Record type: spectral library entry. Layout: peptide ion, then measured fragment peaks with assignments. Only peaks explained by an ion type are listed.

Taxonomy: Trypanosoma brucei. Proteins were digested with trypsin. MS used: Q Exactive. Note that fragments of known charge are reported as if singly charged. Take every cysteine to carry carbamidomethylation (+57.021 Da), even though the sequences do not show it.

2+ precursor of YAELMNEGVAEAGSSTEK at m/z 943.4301
129.103	38	y(1)-H2O
136.076	66	Y immonium
147.112	9	y(1)
201.088	15	internal AE
207.113	43	a(2)
215.139	9	internal EL-CO
235.108	75	b(2)
243.133	9	internal EL
314.172	21	internal AEL
364.152	76	b(3)
464.236	13	y(4)
477.234	14	b(4)
551.262	13	y(5)
679.324	50	y(7)
808.366	28	y(8)
879.407	100	y(9)
1035.495	88	y(11)
1164.525	28	y(12)
1278.576	46	b(12)
1409.601	33	y(14)
Estimated probability: 0.99

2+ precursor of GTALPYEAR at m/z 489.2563
136.076	4	Y immonium
141.066	9	b(2)-H2O
159.077	4	b(2)
175.119	14	y(1)
212.103	41	b(3)-H2O
230.114	10	b(3)
246.157	10	y(2)
538.263	6	y(4)
618.290	4	y(5)-NH3
635.316	100	y(5)
748.398	7	y(6)
819.439	8	y(7)
Estimated probability: 0.99

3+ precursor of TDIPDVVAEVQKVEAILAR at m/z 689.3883
101.072	4	Q immonium
102.056	8	E immonium
175.119	18	y(1)
189.087	11	a(2)
213.088	27	internal PD
217.083	41	b(2)
300.156	8	internal VAE
312.156	27	b(3)-H2O
411.224	4	internal PDVV
611.304	7	internal PDVVAE
663.887	8	y(12)^2
672.401	12	y(6)
771.473	18	y(7)
899.567	13	y(8)
1027.616	23	y(9)
1126.688	8	y(10)
1326.765	18	y(12)
1425.844	20	y(13)
1524.899	9	y(14)
1639.935	16	y(15)
1736.994	100	y(16)
Estimated probability: 0.99

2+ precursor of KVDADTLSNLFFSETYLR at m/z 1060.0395
101.108	3	a(1)
120.081	3	F immonium
136.076	3	Y immonium
175.119	8	y(1)
288.205	2	y(2)
343.199	6	b(3)
386.242	3	a(4)
414.236	3	b(4)
451.268	3	y(3)
529.264	11	b(5)
552.316	7	y(4)
612.303	3	b(6)-H2O
630.314	4	b(6)
681.363	3	y(5)
715.402	4	a(7)
725.388	3	b(7)-H2O
743.396	9	b(7)
768.392	14	y(6)
830.419	4	b(8)
915.465	16	y(7)
944.473	3	b(9)
1057.564	4	b(10)
1062.528	28	y(8)
1175.620	6	y(9)
1204.622	3	b(11)
1289.661	13	y(10)
1376.688	35	y(11)
1489.767	7	y(12)
1590.806	8	y(13)
1705.848	3	y(14)
1706.864	4	y(14) 13C
1891.906	7	y(16)
2119.075	100	prec
Estimated probability: 0.99